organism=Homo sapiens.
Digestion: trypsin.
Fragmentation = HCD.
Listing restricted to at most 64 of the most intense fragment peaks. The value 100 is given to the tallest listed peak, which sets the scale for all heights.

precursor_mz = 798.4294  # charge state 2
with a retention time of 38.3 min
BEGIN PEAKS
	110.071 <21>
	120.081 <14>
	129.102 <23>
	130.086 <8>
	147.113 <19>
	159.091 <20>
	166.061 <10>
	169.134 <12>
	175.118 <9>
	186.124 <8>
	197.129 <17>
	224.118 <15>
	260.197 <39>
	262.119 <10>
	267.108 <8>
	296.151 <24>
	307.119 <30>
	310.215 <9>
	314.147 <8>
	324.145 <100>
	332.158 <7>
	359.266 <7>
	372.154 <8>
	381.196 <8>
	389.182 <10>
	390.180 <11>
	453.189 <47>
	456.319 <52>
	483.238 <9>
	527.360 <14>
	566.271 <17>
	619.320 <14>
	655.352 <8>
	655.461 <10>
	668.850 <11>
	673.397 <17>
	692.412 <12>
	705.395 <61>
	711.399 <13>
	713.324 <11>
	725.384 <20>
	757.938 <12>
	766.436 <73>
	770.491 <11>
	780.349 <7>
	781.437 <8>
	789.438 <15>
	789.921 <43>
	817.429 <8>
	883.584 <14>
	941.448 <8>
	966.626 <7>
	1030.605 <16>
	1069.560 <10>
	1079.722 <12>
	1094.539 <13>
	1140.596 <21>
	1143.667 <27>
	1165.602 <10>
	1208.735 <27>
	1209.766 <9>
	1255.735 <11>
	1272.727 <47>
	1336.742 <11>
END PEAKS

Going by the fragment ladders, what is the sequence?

Precursor (2+) at m/z 798.4294: neutral mass 1594.844 Da.

Starting from water plus a proton (19.018), the y series reads from the C-terminus:
y1 147.113: +128.095 = K
y2 260.197: +113.084 = L/I
y3 359.266: +99.069 = V
y4 456.319: +97.053 = P
y5 527.360: +71.041 = A
y6 655.461: +128.101 = K
y7 770.491: +115.030 = D
y9 1030.605: +260.114 = a gap, perhaps L/I + M(+15.99), or P + Y
y11 1272.727: +242.122 = a gap, perhaps E + L/I, or K + N
MH+ minus the last y ion: 323.12 = a gap, perhaps H + W

b series, read from the N-terminus, starting from a proton (1.007):
b2 324.145: +323.138 = a gap, perhaps H + W
b3 453.189: +129.044 = E
b4 566.271: +113.082 = L/I

So far the sequence reads [gap 323.138]EL[gap 260.114]DKAPVLK, with masses in place of the unread parts. L = Leu or Ile.

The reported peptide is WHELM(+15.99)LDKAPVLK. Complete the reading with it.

- WH: calculated 323.138, observed 323.138
- M(+15.99)L: calculated 260.119, observed 260.114
Calculated mass 1594.854 Da; observed 1594.844 Da.

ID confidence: firm, 99%
Assigned peaks: b_2 (324.145), precursor-64^2 (766.436), y_12^2 (705.395), y_4 (456.319), b_3 (453.189), y_11 (1272.727), precursor-17^2 (789.921), y_2 (260.197), y_11-64 (1208.735), y_10 (1143.667), a_2 (296.151), y_1-18 (129.102), imm. H (110.071), b_12^2 (725.384), imm. W (159.091), y_1 (147.113), internal PV (197.129), b_4 (566.271), y_12-64^2 (673.397), y_9 (1030.605), precursor-18^2 (789.438), y_5 (527.360), internal PV-28 (169.134), b_11^2 (668.850), y_7 (770.491), y_6 (655.461), internal PVL (310.215), y_1-17 (130.086), internal HE (267.108), y_3 (359.266)